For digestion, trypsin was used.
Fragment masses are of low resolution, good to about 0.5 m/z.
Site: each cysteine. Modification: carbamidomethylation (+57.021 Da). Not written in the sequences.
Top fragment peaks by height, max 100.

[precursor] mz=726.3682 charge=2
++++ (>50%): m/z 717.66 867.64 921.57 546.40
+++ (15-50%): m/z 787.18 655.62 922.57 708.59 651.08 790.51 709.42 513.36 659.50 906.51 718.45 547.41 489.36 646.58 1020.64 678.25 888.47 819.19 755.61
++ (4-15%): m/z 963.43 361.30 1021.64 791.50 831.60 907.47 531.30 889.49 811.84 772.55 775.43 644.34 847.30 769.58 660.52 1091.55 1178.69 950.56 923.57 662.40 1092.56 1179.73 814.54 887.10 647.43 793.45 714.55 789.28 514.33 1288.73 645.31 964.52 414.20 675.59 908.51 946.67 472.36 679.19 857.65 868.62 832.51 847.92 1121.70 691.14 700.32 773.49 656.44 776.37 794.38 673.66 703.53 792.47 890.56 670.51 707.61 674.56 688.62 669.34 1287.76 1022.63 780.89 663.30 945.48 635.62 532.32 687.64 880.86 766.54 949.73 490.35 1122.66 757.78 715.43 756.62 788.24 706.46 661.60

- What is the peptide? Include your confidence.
  AAMGTVMMLGQTLK, probability 0.99

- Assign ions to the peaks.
  parent-H2O^2+ (717.66); y8 (921.57); y5 (546.40); y12^2+ (655.62); y8 isotope (922.57); y7 (790.51); b6-H2O (513.36); y6 (659.50); b9 (906.51); y5 isotope (547.41); y4 (489.36); y9 (1020.64); b9-H2O (888.47); b10 (963.43); y3 (361.30); y9 isotope (1021.64); y7 isotope (791.50); b9 isotope (907.47); b6 (531.30); b9-H2O isotope (889.49); y7-H2O (772.55); b8-H2O (775.43); b7-H2O (644.34); y6 isotope (660.52); b11 (1091.55); y11 (1178.69); b7 (662.40); y11 isotope (1179.73); b8 (793.45); b13-NH3 (1288.73); b10 isotope (964.52); b5-H2O (414.20); y4-NH3 (472.36); y10 (1121.70); b8-H2O isotope (776.37); b13-H2O (1287.76); b7 isotope (663.30); b10-H2O (945.48); b6 isotope (532.32); y4 isotope (490.35); y10 isotope (1122.66)

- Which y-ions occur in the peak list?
  y3, y4, y5, y6, y7, y8, y9, y10, y11 and y12.

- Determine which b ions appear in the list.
  b6, b7, b8, b9, b10 and b11.